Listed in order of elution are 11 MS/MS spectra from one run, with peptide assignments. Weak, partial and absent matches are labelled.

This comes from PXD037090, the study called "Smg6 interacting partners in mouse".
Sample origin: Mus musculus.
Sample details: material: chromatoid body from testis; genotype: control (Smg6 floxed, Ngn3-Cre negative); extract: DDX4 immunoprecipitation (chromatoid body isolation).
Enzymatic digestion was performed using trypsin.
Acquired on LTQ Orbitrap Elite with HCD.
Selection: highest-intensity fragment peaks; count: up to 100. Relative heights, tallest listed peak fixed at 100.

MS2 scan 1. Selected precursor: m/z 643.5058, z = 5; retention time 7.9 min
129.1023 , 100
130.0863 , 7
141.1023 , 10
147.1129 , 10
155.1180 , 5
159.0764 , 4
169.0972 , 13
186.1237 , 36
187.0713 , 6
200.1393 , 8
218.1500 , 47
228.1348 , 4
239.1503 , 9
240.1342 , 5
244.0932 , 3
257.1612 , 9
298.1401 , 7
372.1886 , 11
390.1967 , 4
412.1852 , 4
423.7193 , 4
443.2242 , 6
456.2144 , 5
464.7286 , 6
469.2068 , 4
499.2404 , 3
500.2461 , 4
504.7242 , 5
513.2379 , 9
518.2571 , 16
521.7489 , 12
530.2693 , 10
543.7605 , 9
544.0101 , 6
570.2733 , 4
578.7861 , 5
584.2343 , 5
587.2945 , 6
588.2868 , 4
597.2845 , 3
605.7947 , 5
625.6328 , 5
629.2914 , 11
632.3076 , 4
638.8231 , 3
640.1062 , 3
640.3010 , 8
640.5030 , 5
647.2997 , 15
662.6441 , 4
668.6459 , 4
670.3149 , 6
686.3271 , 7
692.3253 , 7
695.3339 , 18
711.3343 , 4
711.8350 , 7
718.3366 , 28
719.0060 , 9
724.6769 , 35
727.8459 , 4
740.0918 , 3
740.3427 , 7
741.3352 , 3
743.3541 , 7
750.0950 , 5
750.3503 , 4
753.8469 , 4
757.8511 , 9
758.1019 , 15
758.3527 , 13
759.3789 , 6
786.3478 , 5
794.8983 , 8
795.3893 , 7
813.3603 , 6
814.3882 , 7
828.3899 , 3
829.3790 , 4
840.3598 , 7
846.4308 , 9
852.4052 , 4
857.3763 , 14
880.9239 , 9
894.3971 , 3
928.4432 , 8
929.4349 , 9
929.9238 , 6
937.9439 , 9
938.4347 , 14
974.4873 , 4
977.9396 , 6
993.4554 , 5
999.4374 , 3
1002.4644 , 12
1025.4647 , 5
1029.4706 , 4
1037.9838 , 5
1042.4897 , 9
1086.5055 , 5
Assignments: no assignments
Peptide: not identified

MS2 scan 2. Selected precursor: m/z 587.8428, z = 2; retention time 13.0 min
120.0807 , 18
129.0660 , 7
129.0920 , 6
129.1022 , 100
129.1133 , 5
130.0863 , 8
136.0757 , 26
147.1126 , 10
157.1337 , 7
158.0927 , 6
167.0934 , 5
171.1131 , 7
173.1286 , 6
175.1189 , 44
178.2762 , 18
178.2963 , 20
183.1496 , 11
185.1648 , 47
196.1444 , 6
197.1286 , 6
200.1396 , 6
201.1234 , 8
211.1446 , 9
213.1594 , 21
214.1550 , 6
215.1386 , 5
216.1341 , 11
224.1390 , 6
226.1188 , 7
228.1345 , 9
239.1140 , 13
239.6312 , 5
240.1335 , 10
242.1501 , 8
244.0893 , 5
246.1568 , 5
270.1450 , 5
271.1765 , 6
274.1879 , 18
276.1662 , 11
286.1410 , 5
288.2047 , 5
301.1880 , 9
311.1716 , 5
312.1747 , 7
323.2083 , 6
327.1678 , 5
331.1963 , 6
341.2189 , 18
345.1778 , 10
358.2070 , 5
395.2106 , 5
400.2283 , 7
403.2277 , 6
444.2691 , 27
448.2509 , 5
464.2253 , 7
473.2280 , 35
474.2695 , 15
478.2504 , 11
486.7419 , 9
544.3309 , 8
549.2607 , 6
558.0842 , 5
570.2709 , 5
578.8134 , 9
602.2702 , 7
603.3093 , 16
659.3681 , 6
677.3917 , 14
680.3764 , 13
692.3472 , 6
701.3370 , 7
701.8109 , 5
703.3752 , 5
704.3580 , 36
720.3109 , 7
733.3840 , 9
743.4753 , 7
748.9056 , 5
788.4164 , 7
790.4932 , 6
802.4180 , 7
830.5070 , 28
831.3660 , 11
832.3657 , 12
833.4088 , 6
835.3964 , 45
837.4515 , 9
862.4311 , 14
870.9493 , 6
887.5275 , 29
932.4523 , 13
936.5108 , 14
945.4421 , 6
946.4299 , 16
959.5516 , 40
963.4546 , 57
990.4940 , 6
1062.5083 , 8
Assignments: y1 (175.1189); y2 (288.2047); y6 (743.4753); y7 (830.5070); y8 (959.5516); y9^2 (544.3309); b2 (216.1341); b3 (345.1778); y1-NH3 (158.0927); y2-NH3 (271.1765); b3-H2O (327.1678); immonium R (129.1133)
Peptide: SKESTLQLIR - 90%
PTMs: none
Formula: C50H91N15O17
Calculated monoisotopic mass: 1173.6717 Da
Error: -0.6 ppm
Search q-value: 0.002
Source protein: Protein chibby homolog 2 (Cby2, Q32MG2)
Position in protein: 239-248
Taxon: Mus musculus
Residues the ladder does not order: T5-L8
Likely also present: IVQMTEAEVR (2+), giving b2 (213.1594); y2 (274.1879); b3 (341.2189); y3 (403.2277); y4 (474.2695); y5 (603.3093); y6 (704.3580); y7 (835.3964); y8 (963.4546)

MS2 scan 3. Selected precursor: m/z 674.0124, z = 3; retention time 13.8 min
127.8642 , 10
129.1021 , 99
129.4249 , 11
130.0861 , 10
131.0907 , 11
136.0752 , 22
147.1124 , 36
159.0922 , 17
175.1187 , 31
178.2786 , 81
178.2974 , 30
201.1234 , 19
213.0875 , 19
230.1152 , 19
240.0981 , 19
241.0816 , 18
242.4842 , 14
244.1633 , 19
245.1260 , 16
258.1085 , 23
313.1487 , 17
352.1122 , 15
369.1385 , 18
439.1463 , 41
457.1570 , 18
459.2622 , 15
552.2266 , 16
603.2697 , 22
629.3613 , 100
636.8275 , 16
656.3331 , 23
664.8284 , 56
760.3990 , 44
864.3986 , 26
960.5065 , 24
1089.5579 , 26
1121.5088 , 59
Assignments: no assignments
Peptide: not identified

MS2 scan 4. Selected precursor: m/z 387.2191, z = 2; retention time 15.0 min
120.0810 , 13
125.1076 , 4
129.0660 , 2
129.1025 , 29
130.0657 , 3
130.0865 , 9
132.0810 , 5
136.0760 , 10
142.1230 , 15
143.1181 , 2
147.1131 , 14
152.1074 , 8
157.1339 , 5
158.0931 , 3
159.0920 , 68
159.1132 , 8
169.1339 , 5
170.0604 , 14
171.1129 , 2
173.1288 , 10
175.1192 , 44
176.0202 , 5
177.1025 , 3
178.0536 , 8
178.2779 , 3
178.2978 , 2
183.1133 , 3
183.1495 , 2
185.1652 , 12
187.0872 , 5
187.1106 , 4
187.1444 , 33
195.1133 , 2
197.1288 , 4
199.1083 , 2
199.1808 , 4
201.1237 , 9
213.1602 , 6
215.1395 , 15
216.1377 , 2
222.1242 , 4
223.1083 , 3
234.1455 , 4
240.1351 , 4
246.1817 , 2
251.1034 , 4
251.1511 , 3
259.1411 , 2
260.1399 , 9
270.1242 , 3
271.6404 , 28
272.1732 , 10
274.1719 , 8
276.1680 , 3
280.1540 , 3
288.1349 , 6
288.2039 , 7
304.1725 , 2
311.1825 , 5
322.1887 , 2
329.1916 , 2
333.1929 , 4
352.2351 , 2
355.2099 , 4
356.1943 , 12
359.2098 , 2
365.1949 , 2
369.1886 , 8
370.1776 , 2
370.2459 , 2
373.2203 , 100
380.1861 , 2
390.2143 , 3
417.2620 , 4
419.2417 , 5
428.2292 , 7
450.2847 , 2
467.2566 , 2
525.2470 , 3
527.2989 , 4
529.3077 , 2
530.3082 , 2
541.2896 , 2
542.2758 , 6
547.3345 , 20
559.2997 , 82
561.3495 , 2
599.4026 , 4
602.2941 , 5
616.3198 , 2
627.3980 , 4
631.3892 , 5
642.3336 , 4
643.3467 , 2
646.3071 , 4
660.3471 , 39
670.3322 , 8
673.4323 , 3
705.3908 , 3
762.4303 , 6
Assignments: no assignments
Peptide: none found

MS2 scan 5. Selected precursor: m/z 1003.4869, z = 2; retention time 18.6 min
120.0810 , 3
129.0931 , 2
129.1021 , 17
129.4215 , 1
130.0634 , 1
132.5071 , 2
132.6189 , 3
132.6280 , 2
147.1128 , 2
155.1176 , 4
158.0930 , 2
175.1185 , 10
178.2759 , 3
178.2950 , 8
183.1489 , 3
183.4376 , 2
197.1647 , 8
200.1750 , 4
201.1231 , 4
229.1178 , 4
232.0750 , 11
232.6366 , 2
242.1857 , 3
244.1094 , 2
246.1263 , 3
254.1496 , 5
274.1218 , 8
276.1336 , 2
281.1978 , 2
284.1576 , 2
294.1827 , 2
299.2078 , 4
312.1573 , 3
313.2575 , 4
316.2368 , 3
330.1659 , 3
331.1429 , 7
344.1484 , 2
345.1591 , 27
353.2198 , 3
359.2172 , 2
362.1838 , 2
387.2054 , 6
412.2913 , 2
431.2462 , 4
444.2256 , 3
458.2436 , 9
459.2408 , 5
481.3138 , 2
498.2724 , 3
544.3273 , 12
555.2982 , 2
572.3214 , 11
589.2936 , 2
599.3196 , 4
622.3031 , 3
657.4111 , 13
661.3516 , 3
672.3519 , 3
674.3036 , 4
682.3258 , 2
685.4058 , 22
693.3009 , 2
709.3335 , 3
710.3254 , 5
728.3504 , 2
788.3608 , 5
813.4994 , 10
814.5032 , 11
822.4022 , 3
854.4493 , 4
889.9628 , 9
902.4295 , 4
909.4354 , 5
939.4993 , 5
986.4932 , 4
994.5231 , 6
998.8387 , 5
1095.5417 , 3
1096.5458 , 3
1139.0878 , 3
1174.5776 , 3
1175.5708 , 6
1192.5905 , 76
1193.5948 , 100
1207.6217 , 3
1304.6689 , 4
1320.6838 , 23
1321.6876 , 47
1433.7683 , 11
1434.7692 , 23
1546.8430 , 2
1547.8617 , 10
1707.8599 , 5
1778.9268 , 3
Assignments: no assignments
Peptide: no reliable match
Some peaks fit a peptide that may have been co-isolated: KVAC[Carbamidomethyl]LIKPSVSISFNGER (2+), giving y1 (175.1185); b3 (299.2078); b4 (459.2408); b5 (572.3214); b6 (685.4058); b7 (813.4994); y10 (1095.5417); y11 (1192.5905); y12 (1320.6838); y13 (1433.7683)

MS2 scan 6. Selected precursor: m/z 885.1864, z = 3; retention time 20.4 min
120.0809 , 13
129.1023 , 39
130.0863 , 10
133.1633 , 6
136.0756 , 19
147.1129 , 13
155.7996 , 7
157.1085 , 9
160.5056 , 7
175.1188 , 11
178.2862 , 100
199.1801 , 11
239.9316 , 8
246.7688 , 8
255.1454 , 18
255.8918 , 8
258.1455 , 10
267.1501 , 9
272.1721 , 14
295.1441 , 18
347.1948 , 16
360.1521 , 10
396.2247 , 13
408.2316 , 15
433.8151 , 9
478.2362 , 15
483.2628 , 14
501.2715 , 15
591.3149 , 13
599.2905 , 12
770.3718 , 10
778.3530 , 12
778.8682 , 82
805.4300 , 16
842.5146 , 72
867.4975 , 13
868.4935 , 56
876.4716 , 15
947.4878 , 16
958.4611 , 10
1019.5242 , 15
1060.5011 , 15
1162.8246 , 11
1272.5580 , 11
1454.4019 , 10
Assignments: no assignments
Peptide: no peptide assigned

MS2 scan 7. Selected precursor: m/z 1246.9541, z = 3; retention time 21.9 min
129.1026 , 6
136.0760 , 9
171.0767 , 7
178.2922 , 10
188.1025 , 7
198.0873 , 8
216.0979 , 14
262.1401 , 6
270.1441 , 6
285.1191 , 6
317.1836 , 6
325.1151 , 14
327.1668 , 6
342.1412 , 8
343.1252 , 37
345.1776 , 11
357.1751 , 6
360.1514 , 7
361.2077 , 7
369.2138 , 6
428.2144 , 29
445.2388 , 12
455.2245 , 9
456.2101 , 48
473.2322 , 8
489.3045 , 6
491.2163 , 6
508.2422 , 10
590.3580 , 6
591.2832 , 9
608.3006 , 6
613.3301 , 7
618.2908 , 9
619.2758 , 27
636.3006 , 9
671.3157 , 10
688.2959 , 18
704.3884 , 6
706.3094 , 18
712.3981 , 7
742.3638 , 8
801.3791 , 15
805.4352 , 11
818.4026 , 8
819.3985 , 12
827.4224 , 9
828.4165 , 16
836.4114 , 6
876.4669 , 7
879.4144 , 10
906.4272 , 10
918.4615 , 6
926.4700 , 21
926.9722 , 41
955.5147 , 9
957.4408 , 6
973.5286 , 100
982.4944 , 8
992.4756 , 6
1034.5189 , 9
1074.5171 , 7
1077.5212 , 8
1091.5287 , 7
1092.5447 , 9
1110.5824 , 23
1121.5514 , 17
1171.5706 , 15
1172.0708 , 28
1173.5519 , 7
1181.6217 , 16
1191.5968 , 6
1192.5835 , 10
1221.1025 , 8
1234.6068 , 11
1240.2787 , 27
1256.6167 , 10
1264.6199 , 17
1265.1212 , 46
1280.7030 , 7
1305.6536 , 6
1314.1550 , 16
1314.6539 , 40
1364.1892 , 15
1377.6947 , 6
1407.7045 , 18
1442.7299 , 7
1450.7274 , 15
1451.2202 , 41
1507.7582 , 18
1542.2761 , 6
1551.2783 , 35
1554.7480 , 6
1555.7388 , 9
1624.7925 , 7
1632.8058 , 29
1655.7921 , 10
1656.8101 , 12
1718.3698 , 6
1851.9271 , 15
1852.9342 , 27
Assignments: no assignments
Peptide: no reliable match
Some peaks fit a peptide that may have been co-isolated: QSSGLYSLSSVVSVTSSSQPVTC[Carbamidomethyl]NVAHPATNTKVDK (3+), giving b2 (216.0979); y2 (262.1401); b4 (360.1514); y3 (361.2077); b5 (473.2322); y4 (489.3045); b6 (636.3006); b8 (836.4114); y9 (973.5286); y11 (1181.6217); y12 (1280.7030); y17 (1851.9271)

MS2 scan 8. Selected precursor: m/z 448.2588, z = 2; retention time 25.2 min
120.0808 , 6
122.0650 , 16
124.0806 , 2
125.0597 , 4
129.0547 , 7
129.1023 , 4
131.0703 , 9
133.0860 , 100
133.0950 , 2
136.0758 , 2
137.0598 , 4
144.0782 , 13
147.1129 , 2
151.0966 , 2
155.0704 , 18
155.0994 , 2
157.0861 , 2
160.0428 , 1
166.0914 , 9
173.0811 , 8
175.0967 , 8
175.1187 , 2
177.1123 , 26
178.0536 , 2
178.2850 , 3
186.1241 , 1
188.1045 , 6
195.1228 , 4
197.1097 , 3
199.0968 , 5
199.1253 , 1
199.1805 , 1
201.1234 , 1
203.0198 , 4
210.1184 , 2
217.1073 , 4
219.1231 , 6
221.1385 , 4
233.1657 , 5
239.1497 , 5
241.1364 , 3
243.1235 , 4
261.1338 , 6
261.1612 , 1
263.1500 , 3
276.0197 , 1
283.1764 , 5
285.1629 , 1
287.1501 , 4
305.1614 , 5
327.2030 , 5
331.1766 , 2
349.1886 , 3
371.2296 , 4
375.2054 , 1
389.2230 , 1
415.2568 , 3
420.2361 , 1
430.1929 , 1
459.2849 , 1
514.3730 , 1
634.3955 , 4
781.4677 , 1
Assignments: no assignments
Peptide: none found

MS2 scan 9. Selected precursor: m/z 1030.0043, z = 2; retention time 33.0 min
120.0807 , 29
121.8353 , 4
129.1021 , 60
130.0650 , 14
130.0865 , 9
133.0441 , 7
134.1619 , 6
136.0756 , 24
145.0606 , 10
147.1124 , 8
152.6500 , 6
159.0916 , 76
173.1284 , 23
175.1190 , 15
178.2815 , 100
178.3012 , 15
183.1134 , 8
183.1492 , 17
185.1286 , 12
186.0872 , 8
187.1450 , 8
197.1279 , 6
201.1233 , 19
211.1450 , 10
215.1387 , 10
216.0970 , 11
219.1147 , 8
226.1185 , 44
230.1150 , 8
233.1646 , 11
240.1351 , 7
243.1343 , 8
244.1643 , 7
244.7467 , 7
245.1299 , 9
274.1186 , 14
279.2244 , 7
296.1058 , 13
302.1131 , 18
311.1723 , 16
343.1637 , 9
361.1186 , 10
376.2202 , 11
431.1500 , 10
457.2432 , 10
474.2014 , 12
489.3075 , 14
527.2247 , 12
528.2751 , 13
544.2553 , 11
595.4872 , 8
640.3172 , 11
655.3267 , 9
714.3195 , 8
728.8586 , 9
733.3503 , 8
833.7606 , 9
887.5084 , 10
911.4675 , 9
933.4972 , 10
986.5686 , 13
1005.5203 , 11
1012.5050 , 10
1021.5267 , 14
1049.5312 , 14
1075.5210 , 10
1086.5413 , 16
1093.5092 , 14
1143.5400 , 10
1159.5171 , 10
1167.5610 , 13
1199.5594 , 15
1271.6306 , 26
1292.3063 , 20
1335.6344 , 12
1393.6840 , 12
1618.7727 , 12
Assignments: no assignments
Peptide: no peptide assigned

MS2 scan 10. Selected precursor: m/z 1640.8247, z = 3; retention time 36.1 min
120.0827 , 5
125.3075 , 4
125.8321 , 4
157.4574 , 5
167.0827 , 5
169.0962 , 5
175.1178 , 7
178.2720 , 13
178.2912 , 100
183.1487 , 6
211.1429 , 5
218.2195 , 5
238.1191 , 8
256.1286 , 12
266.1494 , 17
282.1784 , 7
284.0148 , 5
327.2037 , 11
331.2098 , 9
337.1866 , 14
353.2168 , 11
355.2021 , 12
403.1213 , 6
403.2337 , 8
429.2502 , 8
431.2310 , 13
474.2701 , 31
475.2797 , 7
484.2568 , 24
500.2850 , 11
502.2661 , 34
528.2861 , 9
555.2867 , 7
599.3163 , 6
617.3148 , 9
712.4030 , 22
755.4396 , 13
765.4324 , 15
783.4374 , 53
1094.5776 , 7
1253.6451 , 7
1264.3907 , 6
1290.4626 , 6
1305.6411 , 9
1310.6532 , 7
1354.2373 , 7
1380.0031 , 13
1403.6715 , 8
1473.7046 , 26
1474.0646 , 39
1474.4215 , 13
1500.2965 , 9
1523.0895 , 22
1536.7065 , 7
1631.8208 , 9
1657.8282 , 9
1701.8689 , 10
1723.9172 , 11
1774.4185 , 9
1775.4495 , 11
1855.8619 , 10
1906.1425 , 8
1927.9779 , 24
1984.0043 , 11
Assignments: no assignments
Peptide: unknown

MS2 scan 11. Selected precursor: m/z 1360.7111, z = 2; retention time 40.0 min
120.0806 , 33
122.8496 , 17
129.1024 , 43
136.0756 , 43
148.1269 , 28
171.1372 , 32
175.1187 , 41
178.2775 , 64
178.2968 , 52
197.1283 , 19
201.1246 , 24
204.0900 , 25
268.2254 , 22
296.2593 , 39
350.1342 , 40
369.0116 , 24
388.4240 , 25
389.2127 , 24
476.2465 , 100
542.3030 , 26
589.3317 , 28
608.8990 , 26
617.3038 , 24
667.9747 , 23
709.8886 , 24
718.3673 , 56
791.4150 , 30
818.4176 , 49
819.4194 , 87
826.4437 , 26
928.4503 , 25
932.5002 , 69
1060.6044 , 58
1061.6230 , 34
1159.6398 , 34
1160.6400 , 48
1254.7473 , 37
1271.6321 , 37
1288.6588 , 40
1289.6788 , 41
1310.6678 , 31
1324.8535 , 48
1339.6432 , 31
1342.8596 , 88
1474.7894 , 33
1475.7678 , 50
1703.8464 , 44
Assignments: no assignments
Peptide: not identified